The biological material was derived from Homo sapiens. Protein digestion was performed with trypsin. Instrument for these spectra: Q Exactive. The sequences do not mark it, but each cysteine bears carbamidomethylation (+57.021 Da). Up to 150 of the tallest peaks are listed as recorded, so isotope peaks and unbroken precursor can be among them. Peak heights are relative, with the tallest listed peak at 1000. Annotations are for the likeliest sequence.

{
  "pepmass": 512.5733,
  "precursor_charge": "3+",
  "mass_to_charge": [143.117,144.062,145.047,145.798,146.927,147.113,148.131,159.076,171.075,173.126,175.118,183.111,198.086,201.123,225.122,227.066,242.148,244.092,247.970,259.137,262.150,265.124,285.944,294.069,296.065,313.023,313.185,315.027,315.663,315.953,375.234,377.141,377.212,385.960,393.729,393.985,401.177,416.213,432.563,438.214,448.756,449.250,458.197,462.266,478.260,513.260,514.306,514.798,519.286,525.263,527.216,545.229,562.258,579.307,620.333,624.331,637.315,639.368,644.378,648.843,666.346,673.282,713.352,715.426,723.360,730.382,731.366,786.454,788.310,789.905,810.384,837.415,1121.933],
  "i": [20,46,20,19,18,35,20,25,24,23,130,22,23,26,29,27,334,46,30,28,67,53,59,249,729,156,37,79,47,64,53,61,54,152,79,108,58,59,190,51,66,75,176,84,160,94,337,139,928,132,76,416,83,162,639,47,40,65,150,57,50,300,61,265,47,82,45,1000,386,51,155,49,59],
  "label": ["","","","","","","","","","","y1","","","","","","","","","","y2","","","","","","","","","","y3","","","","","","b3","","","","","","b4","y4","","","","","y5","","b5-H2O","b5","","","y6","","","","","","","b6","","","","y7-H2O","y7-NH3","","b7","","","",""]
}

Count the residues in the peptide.
Residue count: 14.

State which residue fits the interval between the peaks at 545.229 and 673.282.
A gap of 128.053 fits glutamine (Q), residue mass 128.059.

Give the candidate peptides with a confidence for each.
RDEGSQDQTGSLSR
Assignment confidence: confident

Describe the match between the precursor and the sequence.
The calculated m/z equals 512.5730; accordingly, the error equals +0.6 ppm.

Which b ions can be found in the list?
b3, b4, b5, b6 and b7.